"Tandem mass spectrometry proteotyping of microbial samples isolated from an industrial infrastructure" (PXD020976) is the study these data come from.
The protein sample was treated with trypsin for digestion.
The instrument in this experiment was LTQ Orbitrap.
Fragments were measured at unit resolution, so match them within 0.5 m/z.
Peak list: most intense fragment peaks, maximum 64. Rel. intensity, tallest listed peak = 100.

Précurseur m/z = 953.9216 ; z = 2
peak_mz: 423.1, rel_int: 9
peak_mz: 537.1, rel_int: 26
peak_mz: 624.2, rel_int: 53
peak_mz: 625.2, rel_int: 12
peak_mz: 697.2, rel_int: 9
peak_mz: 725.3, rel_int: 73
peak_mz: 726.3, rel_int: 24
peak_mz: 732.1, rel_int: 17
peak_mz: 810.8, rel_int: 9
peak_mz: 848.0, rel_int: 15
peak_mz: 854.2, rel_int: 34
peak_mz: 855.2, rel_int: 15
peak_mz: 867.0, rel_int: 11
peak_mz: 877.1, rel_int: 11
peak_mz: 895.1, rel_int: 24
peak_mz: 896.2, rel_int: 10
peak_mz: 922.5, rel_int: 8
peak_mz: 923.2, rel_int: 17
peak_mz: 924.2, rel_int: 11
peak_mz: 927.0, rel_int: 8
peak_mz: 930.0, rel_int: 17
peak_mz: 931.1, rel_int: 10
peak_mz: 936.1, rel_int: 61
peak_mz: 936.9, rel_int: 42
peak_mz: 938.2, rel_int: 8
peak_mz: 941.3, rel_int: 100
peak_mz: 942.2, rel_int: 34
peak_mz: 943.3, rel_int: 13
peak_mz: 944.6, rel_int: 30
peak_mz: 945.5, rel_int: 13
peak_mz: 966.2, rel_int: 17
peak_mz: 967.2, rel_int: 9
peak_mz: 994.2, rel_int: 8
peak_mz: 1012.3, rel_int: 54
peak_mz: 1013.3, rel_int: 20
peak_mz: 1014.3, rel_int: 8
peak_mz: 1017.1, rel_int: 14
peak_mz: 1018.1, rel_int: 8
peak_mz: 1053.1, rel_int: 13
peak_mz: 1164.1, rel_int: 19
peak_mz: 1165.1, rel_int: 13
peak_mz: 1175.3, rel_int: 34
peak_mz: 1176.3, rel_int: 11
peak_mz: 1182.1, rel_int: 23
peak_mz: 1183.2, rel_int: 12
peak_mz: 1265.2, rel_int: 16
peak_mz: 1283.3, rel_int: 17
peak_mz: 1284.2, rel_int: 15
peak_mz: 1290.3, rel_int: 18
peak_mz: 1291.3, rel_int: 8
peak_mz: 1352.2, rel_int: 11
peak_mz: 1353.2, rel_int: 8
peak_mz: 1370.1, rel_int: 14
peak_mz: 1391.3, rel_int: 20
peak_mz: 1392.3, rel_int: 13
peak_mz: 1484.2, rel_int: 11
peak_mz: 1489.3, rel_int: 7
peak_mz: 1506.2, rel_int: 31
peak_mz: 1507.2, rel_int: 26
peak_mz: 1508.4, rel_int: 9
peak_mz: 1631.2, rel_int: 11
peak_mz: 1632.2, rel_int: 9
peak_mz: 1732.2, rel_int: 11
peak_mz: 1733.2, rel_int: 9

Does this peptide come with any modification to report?
Yes. To report: oxidation on M15.

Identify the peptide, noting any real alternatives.
SSLIDTDYASETSNM[Oxidation]TR (very high, 99%)

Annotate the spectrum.
y(3)+ = 423.1, y(4)+ = 537.1, y(5)+ = 624.2, y(5)+ isotope = 625.2, y(6)+ = 725.3, y(6)+ isotope = 726.3, b(7)+ = 732.1, y(7)+ = 854.2, y(7)+ isotope = 855.2, b(8)-H2O+ = 877.1, b(8)+ = 895.1, b(8)+ isotope = 896.2, y(8)-H2O+ = 923.2, y(8)-H2O+ isotope = 924.2, y(8)+ = 941.3, y(8)+ isotope = 942.2, parent-H2O++ = 944.6, b(9)+ = 966.2, b(9)+ isotope = 967.2, y(9)-H2O+ = 994.2, y(9)+ = 1012.3, y(9)+ isotope = 1013.3, b(10)+ = 1053.1, y(10)+ = 1175.3, y(10)+ isotope = 1176.3, b(11)+ = 1182.1, b(11)+ isotope = 1183.2, b(12)+ = 1283.3, b(12)+ isotope = 1284.2, y(11)+ = 1290.3, y(11)+ isotope = 1291.3, y(12)+ = 1391.3, y(12)+ isotope = 1392.3, y(13)-NH3+ = 1489.3, y(13)+ = 1506.2, y(13)+ isotope = 1507.2

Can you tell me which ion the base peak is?
The ion y(8)+ accounts for m/z 941.3: the last 8 residues (SETSNMTR), charge 1+.

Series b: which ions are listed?
b7, b8, b9, b10, b11 and b12.

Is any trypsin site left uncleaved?
No missed sites.

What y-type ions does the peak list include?
y3, y4, y5, y6, y7, y8, y9, y10, y11, y12 and y13.